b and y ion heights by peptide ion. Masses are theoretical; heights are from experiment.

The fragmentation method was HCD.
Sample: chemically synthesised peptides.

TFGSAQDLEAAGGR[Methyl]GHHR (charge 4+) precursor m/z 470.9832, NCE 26
175.119 70 y1
249.123 80 b2
306.145 20 b3
311.502 30 y9^3
367.202 10 y6^2
392.211 10 y11^3
393.177 10 b4
395.713 200 y7^2
431.231 330 y8^2
464.214 60 b5
466.750 939 y9^2
473.240 20 y13^3
496.919 30 y14^3
531.271 999 y10^2
544.937 20 y16^3
587.813 200 y11^2
592.273 30 b6
645.327 320 y12^2
707.299 280 b7
709.356 90 y13^2
744.874 40 y14^2
820.384 20 b8

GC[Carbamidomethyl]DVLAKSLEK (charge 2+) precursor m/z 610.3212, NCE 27
147.113 320 y1
218.059 400 b2
276.155 150 y2
333.086 889 b3
389.239 60 y3
394.747 30 y7^2
432.155 360 b4
444.282 170 y8^2
476.271 330 y4
501.795 250 y9^2
545.239 170 b5
581.810 210 y10^2
604.366 350 y5
616.276 130 b6
675.404 819 y6
744.371 60 b7
788.488 999 y7
831.403 70 b8
887.556 270 y8
944.487 80 b9
1002.583 649 y9
1073.530 200 b10

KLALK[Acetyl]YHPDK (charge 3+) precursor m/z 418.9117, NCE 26
147.113 210 y1
242.186 60 b2
248.629 60 y4^2
262.140 130 y2
313.223 20 b3
359.193 919 y3
415.214 290 y6^2
448.771 70 b7^2
471.756 519 y7^2
496.251 170 y4
507.274 999 y8^2
554.811 220 b9^2
563.816 879 y9^2
659.315 410 y5
759.476 60 b6
829.420 539 y6
896.535 60 b7
942.504 360 y7
1013.541 130 y8

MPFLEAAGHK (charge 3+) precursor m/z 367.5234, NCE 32
142.589 28 y2^2
147.113 211 y1
171.100 42 y3^2
206.619 183 y4^2
229.101 99 b2
242.137 127 y5^2
284.172 647 y2
341.193 971 y3
363.201 42 y7^2
376.169 873 b3
412.230 971 y4
436.735 42 y8^2
483.267 901 y5
485.261 127 y9^2
489.253 295 b4
612.310 732 y6
618.296 113 b5
725.394 999 y7
872.462 605 y8

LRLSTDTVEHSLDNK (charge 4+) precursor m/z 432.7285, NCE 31
147.113 330 y1
192.142 20 b3^2
235.658 60 b4^2
245.137 20 y4^2
261.156 999 y2
270.192 669 b2
343.695 50 b6^2
348.177 50 y9^3
357.182 260 y6^2
376.183 210 y3
383.277 330 b3
394.219 30 b7^2
421.704 200 y7^2
449.213 50 y12^3
470.309 589 b4
471.238 280 y8^2
489.267 150 y4
521.762 260 y9^2
571.356 240 b5
576.299 549 y5
579.275 200 y10^2
629.799 30 y11^2
686.383 370 b6
713.358 340 y6
787.431 60 b7
842.400 280 y7
941.469 70 y8

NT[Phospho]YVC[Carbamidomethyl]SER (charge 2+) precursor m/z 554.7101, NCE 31
175.119 90 y1
276.116 30 y4^2
296.064 100 b2
304.162 30 y2
325.650 60 y5^2
391.194 210 y3
407.182 40 y6^2
459.128 30 b3
551.224 999 y4
650.293 999 y5
813.356 559 y6